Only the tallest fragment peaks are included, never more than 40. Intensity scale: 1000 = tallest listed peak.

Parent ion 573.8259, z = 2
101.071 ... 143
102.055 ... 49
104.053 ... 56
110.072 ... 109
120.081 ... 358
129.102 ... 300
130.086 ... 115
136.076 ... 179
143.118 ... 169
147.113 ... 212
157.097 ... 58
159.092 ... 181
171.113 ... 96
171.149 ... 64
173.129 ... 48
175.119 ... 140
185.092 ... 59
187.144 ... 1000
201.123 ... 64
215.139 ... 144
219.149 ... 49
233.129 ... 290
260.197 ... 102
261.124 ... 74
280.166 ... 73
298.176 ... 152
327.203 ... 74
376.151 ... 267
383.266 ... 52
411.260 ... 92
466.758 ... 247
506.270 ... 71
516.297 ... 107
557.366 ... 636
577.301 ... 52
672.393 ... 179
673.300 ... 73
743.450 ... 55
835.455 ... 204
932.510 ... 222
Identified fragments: 147.113 y1 +K; 260.197 y2 +L; 557.366 y5 +PSL; 672.393 y6 +D; 835.455 y7 +Y; 932.510 y8 +P; 466.758 y8^2; 215.139 b2 +TL; 129.102 y1-18; 130.086 y1-17; 187.144 a2; 157.097 internal PS-28; 173.129 internal SL-28; 185.092 internal PS; 201.123 internal SL; 233.129 internal PY-28; 261.124 internal PY; 280.166 internal PSL-18; 298.176 internal PSL; 376.151 internal PYD; 411.260 internal PSLL; 136.076 immonium Y
Match: TLPYDPSLLK
How sure: 99%
Modified residues: none
Formula: C54H87N11O16
Cleavages seen: 6 of 9
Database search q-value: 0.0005
Organism: Drosophila melanogaster
Measured neutral mass: 1145.637 Da
Order not fixed by the main ion series: T1-L2, P6-L8

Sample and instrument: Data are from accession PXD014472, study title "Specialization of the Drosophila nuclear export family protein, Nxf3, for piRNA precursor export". The sample under study is from Drosophila melanogaster. Experimental condition: strain: w1118; material: ovary; genotype: wild type (control); time: 3-5 days old; treatment: Nxf3 immunoprecipitation; extract: anti-Nxf3 immunoprecipitate, on-bead trypsin digest. The digest was prepared with trypsin. These are HCD spectra acquired on Q Exactive HF.